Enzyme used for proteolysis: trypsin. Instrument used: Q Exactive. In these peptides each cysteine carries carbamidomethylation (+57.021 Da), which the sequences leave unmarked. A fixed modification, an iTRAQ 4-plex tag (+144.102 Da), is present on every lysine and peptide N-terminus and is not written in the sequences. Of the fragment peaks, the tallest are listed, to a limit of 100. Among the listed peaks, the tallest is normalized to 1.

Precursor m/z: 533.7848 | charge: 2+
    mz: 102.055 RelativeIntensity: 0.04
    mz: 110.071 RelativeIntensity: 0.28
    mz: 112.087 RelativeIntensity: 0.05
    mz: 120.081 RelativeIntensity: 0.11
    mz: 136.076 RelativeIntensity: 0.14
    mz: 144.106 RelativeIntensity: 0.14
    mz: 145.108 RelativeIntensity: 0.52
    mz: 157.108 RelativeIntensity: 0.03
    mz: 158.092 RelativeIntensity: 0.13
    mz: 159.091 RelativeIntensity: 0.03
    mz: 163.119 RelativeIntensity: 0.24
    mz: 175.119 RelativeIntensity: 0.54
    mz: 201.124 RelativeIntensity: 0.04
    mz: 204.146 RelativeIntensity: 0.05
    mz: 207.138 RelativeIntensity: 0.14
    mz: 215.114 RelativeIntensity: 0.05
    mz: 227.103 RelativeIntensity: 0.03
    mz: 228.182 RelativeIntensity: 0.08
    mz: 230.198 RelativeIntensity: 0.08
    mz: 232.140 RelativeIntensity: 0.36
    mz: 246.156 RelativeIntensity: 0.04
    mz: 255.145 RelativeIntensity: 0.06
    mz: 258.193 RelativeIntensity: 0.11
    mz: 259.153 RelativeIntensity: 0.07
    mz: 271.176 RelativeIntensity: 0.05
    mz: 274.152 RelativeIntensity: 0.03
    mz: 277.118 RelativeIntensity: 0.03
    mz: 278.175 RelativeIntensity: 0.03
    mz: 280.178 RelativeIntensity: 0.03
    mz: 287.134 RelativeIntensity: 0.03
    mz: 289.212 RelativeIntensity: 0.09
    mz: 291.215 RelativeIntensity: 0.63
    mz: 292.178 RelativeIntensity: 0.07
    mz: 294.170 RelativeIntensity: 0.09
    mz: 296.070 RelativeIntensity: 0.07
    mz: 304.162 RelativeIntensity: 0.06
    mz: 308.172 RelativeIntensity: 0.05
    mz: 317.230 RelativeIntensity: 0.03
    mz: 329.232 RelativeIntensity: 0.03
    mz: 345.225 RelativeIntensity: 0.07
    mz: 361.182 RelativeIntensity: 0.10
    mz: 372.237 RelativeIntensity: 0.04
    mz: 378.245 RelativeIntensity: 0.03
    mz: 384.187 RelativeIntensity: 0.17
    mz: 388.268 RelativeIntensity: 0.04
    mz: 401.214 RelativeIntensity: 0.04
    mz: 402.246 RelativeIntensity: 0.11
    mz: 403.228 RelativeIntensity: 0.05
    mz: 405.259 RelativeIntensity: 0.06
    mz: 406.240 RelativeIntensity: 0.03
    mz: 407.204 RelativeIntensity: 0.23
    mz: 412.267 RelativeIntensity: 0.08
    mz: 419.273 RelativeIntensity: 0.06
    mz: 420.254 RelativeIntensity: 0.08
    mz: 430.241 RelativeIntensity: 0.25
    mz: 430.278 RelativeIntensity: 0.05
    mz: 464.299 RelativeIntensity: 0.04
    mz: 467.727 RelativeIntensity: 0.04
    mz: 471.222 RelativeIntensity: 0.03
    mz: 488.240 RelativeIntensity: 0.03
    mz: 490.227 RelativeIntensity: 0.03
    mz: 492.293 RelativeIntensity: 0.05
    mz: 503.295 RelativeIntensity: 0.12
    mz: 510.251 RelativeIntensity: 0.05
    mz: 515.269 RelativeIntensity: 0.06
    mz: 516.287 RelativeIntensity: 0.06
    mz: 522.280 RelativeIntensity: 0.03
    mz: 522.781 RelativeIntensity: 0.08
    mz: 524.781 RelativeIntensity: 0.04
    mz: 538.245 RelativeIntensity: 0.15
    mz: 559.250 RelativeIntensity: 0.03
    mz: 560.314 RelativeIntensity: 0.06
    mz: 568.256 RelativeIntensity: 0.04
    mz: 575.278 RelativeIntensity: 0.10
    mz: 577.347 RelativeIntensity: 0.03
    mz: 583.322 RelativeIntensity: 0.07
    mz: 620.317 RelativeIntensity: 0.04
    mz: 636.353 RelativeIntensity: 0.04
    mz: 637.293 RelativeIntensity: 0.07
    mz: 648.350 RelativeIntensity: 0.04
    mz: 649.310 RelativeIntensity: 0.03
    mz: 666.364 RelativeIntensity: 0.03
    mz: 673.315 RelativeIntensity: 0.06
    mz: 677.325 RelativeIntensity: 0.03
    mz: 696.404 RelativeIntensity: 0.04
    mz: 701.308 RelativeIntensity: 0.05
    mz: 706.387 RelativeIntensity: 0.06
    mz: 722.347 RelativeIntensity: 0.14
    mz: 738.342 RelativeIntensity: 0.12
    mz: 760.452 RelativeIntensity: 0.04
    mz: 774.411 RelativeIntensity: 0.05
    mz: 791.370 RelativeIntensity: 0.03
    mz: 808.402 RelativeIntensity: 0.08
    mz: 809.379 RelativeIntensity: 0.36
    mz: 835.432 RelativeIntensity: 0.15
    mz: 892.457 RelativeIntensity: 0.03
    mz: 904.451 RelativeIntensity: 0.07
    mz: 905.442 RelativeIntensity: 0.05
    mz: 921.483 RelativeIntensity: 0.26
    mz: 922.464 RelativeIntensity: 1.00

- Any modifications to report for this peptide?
  The answer is no.

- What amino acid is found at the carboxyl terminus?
  Arginine, symbol R.

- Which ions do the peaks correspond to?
  * 102.055 = imm(E)
* 112.087 = imm(R-NH3)
* 120.081 = imm(F)
* 145.108 = intact tag
* 157.108 = y1-H2O
* 158.092 = y1-NH3
* 175.119 = y1
* 215.114 = y2-NH3
* 230.198 = a1
* 232.140 = y2
* 258.193 = b1
* 329.232 = b2
* 361.182 = y3
* 412.267 = b3-H2O
* 430.278 = b3
* 490.227 = y4
* 524.781 = parent-H2O^2
* 577.347 = b4
* 637.293 = y5
* 706.387 = b5
* 738.342 = y6
* 791.370 = y7-H2O
* 809.379 = y7
* 835.432 = b6
* 892.457 = b7

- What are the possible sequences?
  LATFEEGR
P(correct): 99%
Other candidates: none found